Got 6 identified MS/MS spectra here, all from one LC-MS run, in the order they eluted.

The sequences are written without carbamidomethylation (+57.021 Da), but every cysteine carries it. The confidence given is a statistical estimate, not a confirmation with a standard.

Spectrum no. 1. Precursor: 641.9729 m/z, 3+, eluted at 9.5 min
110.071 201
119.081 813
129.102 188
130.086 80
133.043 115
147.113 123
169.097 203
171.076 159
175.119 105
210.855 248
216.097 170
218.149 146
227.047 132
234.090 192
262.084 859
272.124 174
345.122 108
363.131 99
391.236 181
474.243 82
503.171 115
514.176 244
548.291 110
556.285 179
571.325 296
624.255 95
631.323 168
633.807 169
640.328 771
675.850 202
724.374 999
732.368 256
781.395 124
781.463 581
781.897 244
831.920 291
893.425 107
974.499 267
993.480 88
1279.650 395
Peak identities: {"y1": 147.11, "y2": 218.15, "y7": 732.37, "y10": 974.50, "y11²⁺": 556.29, "y13": 1279.65, "y13²⁺": 640.33, "y14²⁺": 675.85, "y15²⁺": 724.37, "y16²⁺": 781.40, "y17²⁺": 831.92, "b2": 262.08, "b3": 363.13, "y1-H2O": 129.10, "y1-NH3": 130.09, "y13-H2O²⁺": 631.32, "b3-H2O": 345.12, "a2": 234.09, "PA internal": 169.10, "TN internal": 216.10, "PAPAH internal": 474.24, "PAHGGK internal": 548.29, "Imm-H": 110.07, "Imm-C(cam)": 133.04}
Ranking:
- TCTNPAPAHGGKPCSGLAK | 90%
PTMs: only the fixed ones
Theoretical neutral mass: 1922.9091 Da
Mass error: -6.4 ppm
Explained intensity: 63%

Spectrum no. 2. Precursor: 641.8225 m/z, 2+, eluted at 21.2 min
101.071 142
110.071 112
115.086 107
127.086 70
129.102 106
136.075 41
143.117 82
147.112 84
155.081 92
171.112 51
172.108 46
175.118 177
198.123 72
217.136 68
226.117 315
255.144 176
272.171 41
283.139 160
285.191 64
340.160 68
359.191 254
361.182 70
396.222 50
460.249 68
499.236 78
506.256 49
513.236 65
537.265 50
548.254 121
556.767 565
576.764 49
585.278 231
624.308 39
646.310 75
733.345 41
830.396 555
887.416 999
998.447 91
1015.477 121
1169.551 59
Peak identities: {"y1": 175.12, "y3": 361.18, "y4": 460.25, "y6": 646.31, "y7": 733.35, "y8": 830.40, "y9": 887.42, "y10": 1015.48, "y11²⁺": 556.77, "y12": 1169.55, "y12²⁺": 585.28, "b2": 171.11, "b4": 396.22, "y10-NH3": 998.45, "y10-H2O²⁺": 499.24, "y11-NH3²⁺": 548.25, "y12-NH3²⁺": 576.76, "a2": 143.12, "GP-CO internal": 127.09, "GP internal": 155.08, "PQ-CO internal": 198.12, "PQ internal": 226.12, "GPQ internal": 283.14, "GPQG internal": 340.16, "Imm-Q": 101.07}
Ranking:
- IGPQGPSGEVGER | 99%
PTMs: none
Theoretical neutral mass: 1281.6313 Da
Mass error: -0.7 ppm
Explained intensity: 77%

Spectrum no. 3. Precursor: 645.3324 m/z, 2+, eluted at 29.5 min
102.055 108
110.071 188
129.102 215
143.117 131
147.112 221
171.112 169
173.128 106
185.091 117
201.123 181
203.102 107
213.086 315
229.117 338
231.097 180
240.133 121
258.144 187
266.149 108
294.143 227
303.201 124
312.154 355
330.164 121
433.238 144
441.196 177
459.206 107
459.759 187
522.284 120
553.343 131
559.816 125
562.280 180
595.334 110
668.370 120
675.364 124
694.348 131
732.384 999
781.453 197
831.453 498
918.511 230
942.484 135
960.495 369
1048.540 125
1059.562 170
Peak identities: {"y1": 147.11, "y4": 433.24, "y5": 562.28, "y6": 675.36, "y7": 732.38, "y8": 831.45, "y9": 960.50, "y10": 1059.56, "b2": 231.10, "b3": 330.16, "b4": 459.21, "y1-H2O": 129.10, "y2-NH3": 201.12, "y9-H2O": 942.48, "b2-H2O": 213.09, "b3-H2O": 312.15, "b4-H2O": 441.20, "a1": 102.06, "a2": 203.10, "GL-CO internal": 143.12, "GL internal": 171.11, "VE internal": 229.12}
Ranking:
- ETVEVGLENTAK | 99%
PTMs: none
Theoretical neutral mass: 1288.6511 Da
Mass error: -0.6 ppm
Explained intensity: 67%

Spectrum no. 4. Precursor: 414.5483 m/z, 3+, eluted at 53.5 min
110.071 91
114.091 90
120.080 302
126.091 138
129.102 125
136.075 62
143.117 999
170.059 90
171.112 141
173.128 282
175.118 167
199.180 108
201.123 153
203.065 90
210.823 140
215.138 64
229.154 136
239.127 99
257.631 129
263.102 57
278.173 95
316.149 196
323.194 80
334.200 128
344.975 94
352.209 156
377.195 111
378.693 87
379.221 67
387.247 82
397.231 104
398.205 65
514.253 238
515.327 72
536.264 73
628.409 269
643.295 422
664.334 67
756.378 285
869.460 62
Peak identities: {"y1": 175.12, "y3": 377.20, "y4": 514.25, "y4²⁺": 257.63, "y5": 643.30, "y6": 756.38, "y6²⁺": 378.69, "y7": 869.46, "y9²⁺": 536.26, "b2": 171.11, "a2": 143.12, "IS-CO internal": 173.13, "IS internal": 201.12, "SD internal": 203.07, "ISD internal": 316.15, "Imm-H": 110.07}
Ranking:
- GISDIIEHMAR | 99%
PTMs: none
Theoretical neutral mass: 1240.6234 Da
Mass error: -0.3 ppm
Explained intensity: 57%

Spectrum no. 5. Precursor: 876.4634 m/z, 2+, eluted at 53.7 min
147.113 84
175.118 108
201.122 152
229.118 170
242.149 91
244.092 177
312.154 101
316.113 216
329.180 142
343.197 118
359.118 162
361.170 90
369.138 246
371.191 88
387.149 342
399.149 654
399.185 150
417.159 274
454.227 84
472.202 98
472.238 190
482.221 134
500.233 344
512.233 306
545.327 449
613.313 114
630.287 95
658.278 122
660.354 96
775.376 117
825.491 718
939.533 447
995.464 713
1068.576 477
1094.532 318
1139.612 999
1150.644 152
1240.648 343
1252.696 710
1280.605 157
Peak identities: {"y1": 175.12, "y7": 825.49, "y8": 939.53, "y9": 1068.58, "y10": 1139.61, "y11": 1252.70, "b4": 387.15, "b5": 500.23, "b6": 613.31, "b4-H2O": 369.14, "b5-H2O": 482.22, "a5": 472.24, "DI-CO internal": 201.12, "DI internal": 229.12, "LQ internal": 242.15, "EN internal": 244.09, "AADI internal": 371.19}
Ranking:
- EAADIIAENPQALQLR | 90%
PTMs: none
Theoretical neutral mass: 1750.9214 Da
Mass error: -5.2 ppm
Explained intensity: 52%

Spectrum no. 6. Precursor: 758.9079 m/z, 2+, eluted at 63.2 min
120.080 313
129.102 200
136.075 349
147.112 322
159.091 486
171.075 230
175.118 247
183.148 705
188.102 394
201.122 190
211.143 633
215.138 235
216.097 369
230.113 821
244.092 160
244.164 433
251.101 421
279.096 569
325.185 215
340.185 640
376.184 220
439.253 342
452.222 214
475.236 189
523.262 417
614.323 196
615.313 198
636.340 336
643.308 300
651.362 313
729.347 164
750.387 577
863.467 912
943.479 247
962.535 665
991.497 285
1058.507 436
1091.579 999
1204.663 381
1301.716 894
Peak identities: {"y1": 175.12, "y3": 452.22, "y4": 523.26, "y5": 636.34, "y6": 750.39, "y7": 863.47, "y8": 962.54, "y9": 1091.58, "y10": 1204.66, "y11": 1301.72, "y11²⁺": 651.36, "b2": 216.10, "a2": 188.10, "PL-CO internal": 183.15, "PL internal": 211.14, "PLE internal": 340.19, "PLEV internal": 439.25, "Imm-Y": 136.08}
Ranking:
- NTPLEVLNLAYNR | 99%
PTMs: none
Theoretical neutral mass: 1515.8045 Da
Mass error: -2.2 ppm
Explained intensity: 58%

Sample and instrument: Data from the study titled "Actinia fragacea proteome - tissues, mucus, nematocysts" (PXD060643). Species of origin: Actinia fragacea. Sample details: extract: SDT buffer protein extract, trypsin digest. For digestion, trypsin was used. Recorded on Q Exactive HF.